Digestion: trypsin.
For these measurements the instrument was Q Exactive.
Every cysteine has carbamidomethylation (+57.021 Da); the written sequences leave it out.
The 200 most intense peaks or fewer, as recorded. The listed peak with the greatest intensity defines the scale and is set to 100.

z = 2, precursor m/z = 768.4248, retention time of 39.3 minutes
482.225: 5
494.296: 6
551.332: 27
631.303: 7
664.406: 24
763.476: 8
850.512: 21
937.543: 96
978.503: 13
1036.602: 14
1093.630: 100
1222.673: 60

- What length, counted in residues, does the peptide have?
  15 residues.

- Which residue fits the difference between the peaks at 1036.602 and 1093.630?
  Spacing 57.028 -> glycine (G), residue mass 57.021.

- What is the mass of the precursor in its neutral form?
  The calculation (m/z − 1.00728) × 2 returns 1534.835 Da.

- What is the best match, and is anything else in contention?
  EALEGVSSVIGYAIK, probability 99%

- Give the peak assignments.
  y4 (494.296), y6 (664.406), y7 (763.476), y8 (850.512), y9 (937.543), y10 (1036.602), y11 (1093.630), y12 (1222.673), b5-H2O (482.225)

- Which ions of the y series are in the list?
  y4, y6, y7, y8, y9, y10, y11 and y12.

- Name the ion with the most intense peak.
  The ion observed at m/z 1093.630 is y11. It represents the last 11 residues (GVSSVIGYAIK), charge 1+.

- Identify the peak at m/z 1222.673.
  mz=1222.673; ion=y12; description=the last 12 residues (EGVSSVIGYAIK), charge 1+